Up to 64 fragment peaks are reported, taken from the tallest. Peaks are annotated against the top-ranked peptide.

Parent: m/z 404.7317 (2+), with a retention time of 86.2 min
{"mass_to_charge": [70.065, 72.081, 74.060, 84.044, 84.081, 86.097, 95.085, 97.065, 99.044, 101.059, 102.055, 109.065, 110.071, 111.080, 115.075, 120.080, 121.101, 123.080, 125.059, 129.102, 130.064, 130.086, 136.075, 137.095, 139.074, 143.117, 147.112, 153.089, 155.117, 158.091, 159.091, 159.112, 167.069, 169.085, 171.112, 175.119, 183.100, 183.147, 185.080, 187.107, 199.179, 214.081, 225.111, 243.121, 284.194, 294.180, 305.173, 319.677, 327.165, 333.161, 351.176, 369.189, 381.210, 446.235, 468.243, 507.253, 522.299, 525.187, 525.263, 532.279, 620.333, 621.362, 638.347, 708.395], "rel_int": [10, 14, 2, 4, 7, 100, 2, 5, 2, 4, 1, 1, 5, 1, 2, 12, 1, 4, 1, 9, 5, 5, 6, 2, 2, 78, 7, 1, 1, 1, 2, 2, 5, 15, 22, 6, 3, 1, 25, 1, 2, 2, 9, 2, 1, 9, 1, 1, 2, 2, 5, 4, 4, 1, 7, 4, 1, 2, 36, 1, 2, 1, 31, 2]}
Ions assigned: 147.112 y1; 294.180 y2; 381.210 y3; 468.243 y4; 525.263 y5; 638.347 y6; 319.677 y6++; 171.112 b2; 284.194 b3; 129.102 y1-H2O; 130.086 y1-NH3; 507.253 y5-H2O; 620.333 y6-H2O; 143.117 a2; 84.081 immonium K-NH3; 86.097 immonium L/I; 120.080 immonium F
Shortlist: {"GLLGSSFK": "99%"}
Modifications: none; Elemental formula: C37H61N9O11; Matched intensity: 66%; Bonds covered: 6 of 7; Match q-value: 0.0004

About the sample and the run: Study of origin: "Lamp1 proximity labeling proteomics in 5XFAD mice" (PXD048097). The sample material stems from Mus musculus. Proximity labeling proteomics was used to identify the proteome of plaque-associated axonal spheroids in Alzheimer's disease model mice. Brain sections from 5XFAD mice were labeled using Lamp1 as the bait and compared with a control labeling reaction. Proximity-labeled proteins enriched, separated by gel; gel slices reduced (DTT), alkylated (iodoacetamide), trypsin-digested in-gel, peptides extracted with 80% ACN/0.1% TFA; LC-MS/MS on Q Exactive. Protease: trypsin. Fragmentation was carried out by HCD, with Q Exactive as the instrument.